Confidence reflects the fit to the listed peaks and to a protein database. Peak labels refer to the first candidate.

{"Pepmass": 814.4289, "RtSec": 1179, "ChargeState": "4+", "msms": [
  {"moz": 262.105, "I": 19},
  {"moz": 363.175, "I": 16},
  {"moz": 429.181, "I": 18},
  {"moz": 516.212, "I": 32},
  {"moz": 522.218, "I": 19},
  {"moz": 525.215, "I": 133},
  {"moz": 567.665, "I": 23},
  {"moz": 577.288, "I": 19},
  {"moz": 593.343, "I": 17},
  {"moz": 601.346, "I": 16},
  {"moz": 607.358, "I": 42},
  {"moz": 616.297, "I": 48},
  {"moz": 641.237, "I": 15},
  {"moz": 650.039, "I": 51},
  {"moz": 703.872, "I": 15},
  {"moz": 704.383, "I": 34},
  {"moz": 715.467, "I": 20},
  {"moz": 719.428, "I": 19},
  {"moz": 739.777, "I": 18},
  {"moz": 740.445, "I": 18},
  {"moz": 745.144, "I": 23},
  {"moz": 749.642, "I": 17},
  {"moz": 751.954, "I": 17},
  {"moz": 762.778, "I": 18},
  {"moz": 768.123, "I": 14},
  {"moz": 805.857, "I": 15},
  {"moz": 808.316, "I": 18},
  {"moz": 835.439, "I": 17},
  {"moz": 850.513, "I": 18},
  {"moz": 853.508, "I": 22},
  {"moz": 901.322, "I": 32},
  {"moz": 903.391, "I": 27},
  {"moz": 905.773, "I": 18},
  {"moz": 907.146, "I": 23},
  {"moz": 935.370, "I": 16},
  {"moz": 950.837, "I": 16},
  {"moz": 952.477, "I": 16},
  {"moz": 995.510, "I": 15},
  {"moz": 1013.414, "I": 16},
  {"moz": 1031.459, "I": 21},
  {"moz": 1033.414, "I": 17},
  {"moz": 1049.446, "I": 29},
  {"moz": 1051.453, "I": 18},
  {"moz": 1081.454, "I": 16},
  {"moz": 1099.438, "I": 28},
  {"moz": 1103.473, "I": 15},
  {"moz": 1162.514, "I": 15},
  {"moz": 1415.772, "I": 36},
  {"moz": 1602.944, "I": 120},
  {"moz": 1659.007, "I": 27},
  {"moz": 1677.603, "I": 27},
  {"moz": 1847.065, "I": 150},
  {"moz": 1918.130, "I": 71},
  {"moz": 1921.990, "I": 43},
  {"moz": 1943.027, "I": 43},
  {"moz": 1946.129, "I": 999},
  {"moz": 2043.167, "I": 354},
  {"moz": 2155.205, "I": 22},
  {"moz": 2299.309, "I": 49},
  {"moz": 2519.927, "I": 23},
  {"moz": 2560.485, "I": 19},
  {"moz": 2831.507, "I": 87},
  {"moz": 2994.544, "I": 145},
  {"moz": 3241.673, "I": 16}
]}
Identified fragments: 522.22: y(4), 719.43: b(20)+++, 808.32: y(7), 1099.44: y(10), 1415.77: b(27)-NH3++, 1602.94: b(15), 1847.07: b(17), 1918.13: a(18), 1946.13: b(18), 2043.17: b(19), 2994.54: b(28)
Proposed peptides: {"VSGFIKKIGYNPKAVPFVPISGFNGDNM[Oxidation]LE": "90%"}
Modifications: oxidation on M28
Elemental formula: C151H232N36O42S
Calculated mass: 3253.6846 Da
Share of listed intensity explained: 59%
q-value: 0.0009
Source protein: Elongation factor 1-alpha (eef-1A.1, P53013)
Location: 174-203
Protein's organism: Caenorhabditis elegans
Neutral mass: 3253.686 Da
Residues the ladder does not order: V1-V15, P16-F17, S21-F23, N24-D26, N27-M28, L29-E30

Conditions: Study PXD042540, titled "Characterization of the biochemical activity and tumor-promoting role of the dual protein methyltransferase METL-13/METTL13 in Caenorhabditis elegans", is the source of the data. This sample is of Caenorhabditis elegans origin. The study tests whether the C. elegans METTL13 ortholog METL-13 methylates elongation factor EEF-1A at the N-terminal G2 and at K55, as the human enzyme does. EEF-1A was enriched from wild-type and metl-13(tm6870) mutant worm extracts, and its methylation was measured by LC-MS/MS. The protease here was Glu-C.